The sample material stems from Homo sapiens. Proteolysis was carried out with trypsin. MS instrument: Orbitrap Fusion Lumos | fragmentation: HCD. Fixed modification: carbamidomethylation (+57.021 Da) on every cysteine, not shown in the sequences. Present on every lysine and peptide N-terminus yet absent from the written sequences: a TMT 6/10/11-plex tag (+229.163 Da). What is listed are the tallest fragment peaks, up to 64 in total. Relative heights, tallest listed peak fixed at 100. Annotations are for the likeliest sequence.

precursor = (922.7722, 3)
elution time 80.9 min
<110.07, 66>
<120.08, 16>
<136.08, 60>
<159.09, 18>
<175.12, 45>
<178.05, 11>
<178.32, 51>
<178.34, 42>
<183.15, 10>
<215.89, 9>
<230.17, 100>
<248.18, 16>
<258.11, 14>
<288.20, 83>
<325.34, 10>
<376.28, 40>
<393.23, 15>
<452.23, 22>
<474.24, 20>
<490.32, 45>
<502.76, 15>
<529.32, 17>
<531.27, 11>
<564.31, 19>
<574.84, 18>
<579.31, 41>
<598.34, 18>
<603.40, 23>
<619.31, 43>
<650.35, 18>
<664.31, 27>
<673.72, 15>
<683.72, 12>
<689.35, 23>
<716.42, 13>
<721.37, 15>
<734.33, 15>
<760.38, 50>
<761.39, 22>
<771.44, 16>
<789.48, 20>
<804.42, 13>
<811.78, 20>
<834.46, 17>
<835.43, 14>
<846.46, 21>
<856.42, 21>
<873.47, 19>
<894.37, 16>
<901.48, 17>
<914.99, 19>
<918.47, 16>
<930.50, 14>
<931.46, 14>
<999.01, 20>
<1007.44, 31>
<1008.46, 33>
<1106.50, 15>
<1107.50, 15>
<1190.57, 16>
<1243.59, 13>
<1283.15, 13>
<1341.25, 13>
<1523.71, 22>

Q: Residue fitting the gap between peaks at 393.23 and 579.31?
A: The spacing comes out at 186.08. That corresponds to tryptophan (W), residue mass 186.08.

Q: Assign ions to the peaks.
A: 230.17 is cleaved tag, 288.20 is y2, 110.07 is imm. H, 136.08 is imm. Y, 175.12 is y1, 619.31 is y5, 579.31 is b2, 1007.44 is y8, 1523.71 is b11, 159.09 is imm. W, 894.37 is y7, 1190.57 is b8, 393.23 is b1, 734.33 is y6, 1107.50 is y9 isotope, 1106.50 is y9, 258.11 is int(EAG), 1243.59 is y10, 804.42 is b4

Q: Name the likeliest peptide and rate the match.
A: YWPQEAGEYAVHVLCN(+0.98)SEDIR
P(correct): 0.99
Other possibilities: none

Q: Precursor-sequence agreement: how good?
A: Calc. m/z 922.7726, error -0.4 ppm.

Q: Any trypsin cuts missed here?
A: Missed sites: 0.

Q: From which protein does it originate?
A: Filamin-A (FLNA, P21333), residues 635 to 655.

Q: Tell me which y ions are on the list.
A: y1, y2, y5, y6, y7, y8, y9 and y10.